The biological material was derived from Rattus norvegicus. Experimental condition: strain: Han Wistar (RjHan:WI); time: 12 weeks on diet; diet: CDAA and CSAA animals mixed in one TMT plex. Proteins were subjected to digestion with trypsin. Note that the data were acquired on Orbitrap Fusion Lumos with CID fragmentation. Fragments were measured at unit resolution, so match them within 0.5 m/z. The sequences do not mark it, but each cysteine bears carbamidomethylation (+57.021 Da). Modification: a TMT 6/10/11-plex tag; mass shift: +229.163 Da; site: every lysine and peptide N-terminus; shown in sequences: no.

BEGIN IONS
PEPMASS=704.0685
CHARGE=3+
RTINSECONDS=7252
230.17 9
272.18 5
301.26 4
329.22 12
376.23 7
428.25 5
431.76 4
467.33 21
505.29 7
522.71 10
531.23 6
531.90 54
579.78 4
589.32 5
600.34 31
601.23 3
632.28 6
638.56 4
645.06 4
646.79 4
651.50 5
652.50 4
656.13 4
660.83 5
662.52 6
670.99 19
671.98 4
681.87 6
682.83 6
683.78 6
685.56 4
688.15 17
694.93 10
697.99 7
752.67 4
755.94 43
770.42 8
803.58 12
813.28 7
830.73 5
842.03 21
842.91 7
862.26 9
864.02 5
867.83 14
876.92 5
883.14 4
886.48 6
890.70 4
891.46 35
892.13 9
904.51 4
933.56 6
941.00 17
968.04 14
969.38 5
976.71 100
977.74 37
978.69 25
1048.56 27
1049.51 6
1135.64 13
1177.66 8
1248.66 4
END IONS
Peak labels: [(376.23, "y(1) +K"), (505.29, "y(2) +E"), (431.76, "y(3)++ +K"), (531.90, "y(5)++ +EA"), (670.99, "y(7)++ +YD"), (755.94, "y(9)++ +VA"), (842.03, "y(11)++ +GD"), (891.46, "y(12)++ +V"), (329.22, "b(1) +V"), (428.25, "b(2) +V"), (600.34, "b(4) +GD"), (770.42, "b(6) +VA"), (1048.56, "b(8) +YD"), (1248.66, "b(10) +EA"), (803.58, "b(11)++ +K"), (867.83, "b(12)++ +E"), (301.26, "a(1)"), (1177.66, "y(6) or b(9)"), (601.23, "b(4) isotope"), (1049.51, "b(8) isotope")]
Best match: VVGDVAYDEAKEK (confident, 99%)
Share of listed intensity explained: 42%; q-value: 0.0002; Taxon: Rattus norvegicus; Neutral mass: 2109.184 Da; Residues whose order the peaks leave open: G3-D4, V5-A6, Y7-D8, E9-A10